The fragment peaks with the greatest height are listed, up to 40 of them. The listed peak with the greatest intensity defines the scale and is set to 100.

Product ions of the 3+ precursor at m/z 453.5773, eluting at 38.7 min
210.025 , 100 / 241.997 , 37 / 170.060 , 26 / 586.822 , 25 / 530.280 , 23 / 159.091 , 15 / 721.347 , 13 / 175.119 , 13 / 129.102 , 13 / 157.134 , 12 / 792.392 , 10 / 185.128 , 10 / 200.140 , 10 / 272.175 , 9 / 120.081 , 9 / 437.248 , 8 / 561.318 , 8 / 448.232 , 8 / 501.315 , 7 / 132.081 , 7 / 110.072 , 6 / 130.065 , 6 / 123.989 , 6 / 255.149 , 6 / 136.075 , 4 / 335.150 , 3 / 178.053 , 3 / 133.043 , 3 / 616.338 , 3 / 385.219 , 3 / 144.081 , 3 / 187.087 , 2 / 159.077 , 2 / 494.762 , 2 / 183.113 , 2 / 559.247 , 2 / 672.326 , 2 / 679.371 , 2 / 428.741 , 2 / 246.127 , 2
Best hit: WIADRTDVNIR (confidence 99%)
Elemental formula: C59H95N19O18 | Mass error: -0.1 ppm | Bonds covered: 7 of 10 | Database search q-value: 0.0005 | Taxon: Homo sapiens | Residues the ladder does not order: R5-T6, V8-I10
Marked peaks:
| m/z | ion |
|---|---|
| 175.119 | y_1+ |
| 501.315 | y_4+ |
| 616.338 | y_5+ |
| 437.248 | y_7++ |
| 494.762 | y_8++ |
| 530.280 | y_9++ |
| 586.822 | y_10++ |
| 385.219 | y_3-NH3+ |
| 272.175 | a_2+ |
| 159.091 | W immonium |

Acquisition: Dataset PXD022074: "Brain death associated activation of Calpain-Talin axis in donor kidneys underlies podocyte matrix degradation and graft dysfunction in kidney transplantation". The analysed material came from Homo sapiens. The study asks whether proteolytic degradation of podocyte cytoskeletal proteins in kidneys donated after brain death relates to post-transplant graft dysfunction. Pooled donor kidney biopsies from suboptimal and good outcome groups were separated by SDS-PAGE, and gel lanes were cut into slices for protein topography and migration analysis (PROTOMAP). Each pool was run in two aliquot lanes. Sample details: run type: fraction series; material: kidney cortex biopsy, pooled; fraction: gel slice 06. Protein digestion was performed with trypsin. Measured on Q Exactive HF.